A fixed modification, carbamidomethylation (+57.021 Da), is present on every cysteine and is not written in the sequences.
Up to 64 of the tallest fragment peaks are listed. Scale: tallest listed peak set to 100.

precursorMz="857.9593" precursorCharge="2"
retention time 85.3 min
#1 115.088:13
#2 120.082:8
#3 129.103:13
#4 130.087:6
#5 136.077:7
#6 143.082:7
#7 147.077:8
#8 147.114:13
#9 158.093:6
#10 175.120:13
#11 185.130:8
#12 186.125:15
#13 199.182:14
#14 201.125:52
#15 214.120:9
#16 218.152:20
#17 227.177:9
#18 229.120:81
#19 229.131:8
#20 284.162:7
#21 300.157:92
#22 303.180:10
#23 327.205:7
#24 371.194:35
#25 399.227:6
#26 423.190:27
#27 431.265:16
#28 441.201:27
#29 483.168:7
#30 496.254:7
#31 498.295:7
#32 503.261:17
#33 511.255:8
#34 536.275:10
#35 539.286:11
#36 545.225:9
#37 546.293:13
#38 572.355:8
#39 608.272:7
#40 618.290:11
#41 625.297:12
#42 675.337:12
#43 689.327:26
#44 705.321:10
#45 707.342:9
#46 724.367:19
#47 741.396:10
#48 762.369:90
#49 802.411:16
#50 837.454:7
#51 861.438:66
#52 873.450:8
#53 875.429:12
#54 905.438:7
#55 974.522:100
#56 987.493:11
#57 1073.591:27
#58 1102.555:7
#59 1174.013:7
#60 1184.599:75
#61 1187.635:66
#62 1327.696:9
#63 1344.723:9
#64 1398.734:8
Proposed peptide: DLAAR[Deamidated]NVLVSEDNVAK
Posterior probability: 99%
Other contenders: none found
Modified residues: citrullination on R5 | Intensity explained: 67% | Bonds covered: 13 of 15 | From protein: Tyrosine-protein kinase CSK (CSK, P41240) | Position in protein: 314-329 | Protein's organism: Homo sapiens | Measured neutral mass: 1713.904 Da | Order taken from the database: D1-L2, N13-V14
Peak labels: 115.088 -> int(AA-CO), 129.103 -> y1-H2O, 130.087 -> y1-NH3, 143.082 -> int(AA), 147.114 -> y1, 185.130 -> int(LA), 186.125 -> int(NV-CO), 201.125 -> a2, 214.120 -> int(NV), 218.152 -> y2, 229.120 -> b2, 229.131 -> int(AR[Deamidated]), 300.157 -> b3, 327.205 -> int(NVL), 371.194 -> b4, 431.265 -> y4, 511.255 -> b5-NH3, 546.293 -> y5, 625.297 -> b6-NH3, 675.337 -> y6, 724.367 -> b7-NH3, 741.396 -> b7, 762.369 -> y7, 837.454 -> b8-NH3, 861.438 -> y8, 974.522 -> y9, 1073.591 -> y10, 1187.635 -> y11, 1327.696 -> y12-NH3, 1344.723 -> y12, 1398.734 -> y13-NH3

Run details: The analysed material came from Homo sapiens. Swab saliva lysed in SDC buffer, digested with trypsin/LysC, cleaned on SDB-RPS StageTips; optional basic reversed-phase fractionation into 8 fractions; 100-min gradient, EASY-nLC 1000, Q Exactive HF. Sample details: material: saliva; clinical group: healthy; fraction: 2. The protease here was trypsin. Fragmentation type: HCD.